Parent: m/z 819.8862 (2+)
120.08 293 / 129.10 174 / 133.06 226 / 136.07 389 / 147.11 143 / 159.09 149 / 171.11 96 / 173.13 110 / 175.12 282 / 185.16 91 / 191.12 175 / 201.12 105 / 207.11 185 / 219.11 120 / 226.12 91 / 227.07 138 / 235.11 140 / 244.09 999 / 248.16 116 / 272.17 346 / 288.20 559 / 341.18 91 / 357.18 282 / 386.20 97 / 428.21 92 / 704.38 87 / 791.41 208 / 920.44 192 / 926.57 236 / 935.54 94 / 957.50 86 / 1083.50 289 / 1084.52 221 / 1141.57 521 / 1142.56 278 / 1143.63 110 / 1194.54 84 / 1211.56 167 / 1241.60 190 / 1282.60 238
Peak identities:
175.12	y1 +R
288.20	y2 +L
704.38	y6
791.41	y7 +S
920.44	y8 +E
1083.50	y9 +Y
1211.56	y10 +Q
1282.60	y11 +A
244.09	b2 +DQ
357.18	b3 +L
428.21	b4 +A
386.20	y3-NH3
1194.54	y10-NH3
227.07	b2-NH3
171.11	GL internal
136.07	immonium Y
Potential peptides:
1. DQLAQYESGLMDLR (90%)
Error: -8.6 ppm | Bond coverage: 9 of 13 | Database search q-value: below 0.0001 | Order not fixed by the main ion series: D1-Q2, G9-D12

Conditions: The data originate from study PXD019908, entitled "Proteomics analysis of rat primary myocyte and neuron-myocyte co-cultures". The biological material was derived from Rattus norvegicus. enzyme=trypsin. The mass spectrometer was Q Exactive.